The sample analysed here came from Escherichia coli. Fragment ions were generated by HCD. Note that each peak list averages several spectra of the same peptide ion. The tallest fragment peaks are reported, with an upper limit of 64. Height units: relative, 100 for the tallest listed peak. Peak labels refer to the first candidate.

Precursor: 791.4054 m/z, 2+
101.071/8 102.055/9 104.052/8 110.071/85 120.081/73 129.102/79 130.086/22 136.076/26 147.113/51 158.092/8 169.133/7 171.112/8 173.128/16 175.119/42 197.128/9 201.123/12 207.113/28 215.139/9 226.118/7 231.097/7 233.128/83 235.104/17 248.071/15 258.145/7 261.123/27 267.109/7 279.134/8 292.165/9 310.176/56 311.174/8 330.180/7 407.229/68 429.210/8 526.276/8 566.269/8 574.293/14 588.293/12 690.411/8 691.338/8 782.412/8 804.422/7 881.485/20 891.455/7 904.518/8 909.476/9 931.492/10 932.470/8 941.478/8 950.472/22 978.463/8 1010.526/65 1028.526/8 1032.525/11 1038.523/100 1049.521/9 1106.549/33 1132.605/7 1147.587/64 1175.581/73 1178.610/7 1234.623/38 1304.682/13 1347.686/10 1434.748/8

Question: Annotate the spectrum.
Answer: b11+ (1038.52) | imm H (110.07) | int. PY-CO (233.13) | y1-H2O+ (129.10) | b12+ (1175.58) | imm F (120.08) | y3+ (407.23) | a11+ (1010.53) | a12+ (1147.59) | y2+ (310.18) | y1+ (147.11) | y12+ (1234.62) | y10+ (1106.55) | a2+ (207.11) | int. PY (261.12) | imm Y (136.08) | y1-NH3+ (130.09) | y8+ (950.47) | b2+ (235.10) | int. SL-CO (173.13) | b12++ (588.29) | int. SL (201.12) | y9-NH3+ (1032.53) | y13+ (1347.69) | y2-H2O+ (292.17) | y9+ (1049.52) | y8-H2O+ (932.47) | parent-H2O++ (782.41) | y2+ isotope (311.17) | int. LG (171.11) | y4-H2O+ (526.28) | y14+ (1434.75) | b3-H2O+ (330.18) | int. SLG (258.15)

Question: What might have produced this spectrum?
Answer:
- FSLGAGVGVVEHPYK with a sodium ion in place of a proton (+21.982 Da) (unlocalised) - 99%

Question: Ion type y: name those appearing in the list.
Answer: y1, y2, y3, y8, y9, y10, y12, y13 and y14.

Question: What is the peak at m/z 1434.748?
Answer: The peak at m/z 1434.748 belongs to y14+, i.e. the last 14 residues (SLGAGVGVVEHPYK), charge 1+.

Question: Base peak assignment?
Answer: That peak, m/z 1038.523, is b11+: the first 11 residues (FSLGAGVGVVE), charge 1+.